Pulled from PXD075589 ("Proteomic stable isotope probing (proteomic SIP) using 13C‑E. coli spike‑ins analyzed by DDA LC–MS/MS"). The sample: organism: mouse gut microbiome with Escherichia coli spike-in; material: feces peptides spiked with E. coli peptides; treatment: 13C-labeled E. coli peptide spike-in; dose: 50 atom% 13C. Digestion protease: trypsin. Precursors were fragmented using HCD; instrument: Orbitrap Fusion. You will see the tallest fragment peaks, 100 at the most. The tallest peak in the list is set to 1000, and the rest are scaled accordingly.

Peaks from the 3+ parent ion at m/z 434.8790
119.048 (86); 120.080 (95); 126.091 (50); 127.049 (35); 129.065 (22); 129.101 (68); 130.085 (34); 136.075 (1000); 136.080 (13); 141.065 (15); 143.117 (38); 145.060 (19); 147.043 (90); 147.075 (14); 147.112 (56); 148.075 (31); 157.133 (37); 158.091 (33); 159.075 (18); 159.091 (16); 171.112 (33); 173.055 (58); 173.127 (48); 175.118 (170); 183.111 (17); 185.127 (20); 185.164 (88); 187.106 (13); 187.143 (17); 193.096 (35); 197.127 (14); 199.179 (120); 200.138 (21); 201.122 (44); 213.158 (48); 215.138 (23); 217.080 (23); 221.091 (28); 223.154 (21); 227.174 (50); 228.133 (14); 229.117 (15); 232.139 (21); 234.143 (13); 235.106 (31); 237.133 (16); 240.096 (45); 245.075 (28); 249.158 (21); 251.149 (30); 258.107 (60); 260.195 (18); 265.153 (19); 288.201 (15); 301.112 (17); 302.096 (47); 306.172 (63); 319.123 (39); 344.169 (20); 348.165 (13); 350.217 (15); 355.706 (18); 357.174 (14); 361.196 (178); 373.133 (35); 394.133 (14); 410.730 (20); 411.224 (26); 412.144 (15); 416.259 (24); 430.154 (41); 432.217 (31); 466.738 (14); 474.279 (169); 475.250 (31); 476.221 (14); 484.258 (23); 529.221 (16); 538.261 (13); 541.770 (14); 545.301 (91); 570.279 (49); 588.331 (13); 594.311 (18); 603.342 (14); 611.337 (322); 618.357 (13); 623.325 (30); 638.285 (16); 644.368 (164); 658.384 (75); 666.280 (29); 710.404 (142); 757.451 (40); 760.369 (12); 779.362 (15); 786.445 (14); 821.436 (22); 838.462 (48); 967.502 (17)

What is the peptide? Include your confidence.
YGDEQVHIWR
Match confidence: confident

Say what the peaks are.
136.075: imm. Y
145.060: GD-CO internal
158.091: y(1)-NH3
159.091: imm. W
173.055: GD internal
175.118: y(1)
193.096: a(2)
200.138: QV-CO internal
217.080: DE-CO internal
221.091: b(2)
223.154: HI-CO internal
228.133: QV internal
237.133: VH internal
240.096: EQ-H2O internal
245.075: DE internal
251.149: HI internal
258.107: EQ internal
302.096: GDE internal
306.172: y(4)(2+)
344.169: y(2)-NH3
350.217: VHI internal
355.706: y(5)(2+)
357.174: EQV internal
361.196: y(2)
373.133: DEQ internal
411.224: y(6)-NH3(2+)
430.154: GDEQ internal
474.279: y(3)
475.250: y(7)-H2O(2+)
484.258: y(7)(2+)
541.770: y(8)(2+)
570.279: y(9)(2+)
594.311: y(4)-NH3
611.337: y(4)
710.404: y(5)
821.436: y(6)-NH3
838.462: y(6)
967.502: y(7)

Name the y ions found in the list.
y1, y2, y3, y4, y5, y6, y7, y8 and y9.

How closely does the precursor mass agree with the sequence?
The m/z calculates to 434.8790, so the error is -0.1 ppm.

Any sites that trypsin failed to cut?
Count: 0.

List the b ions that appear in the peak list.
b2.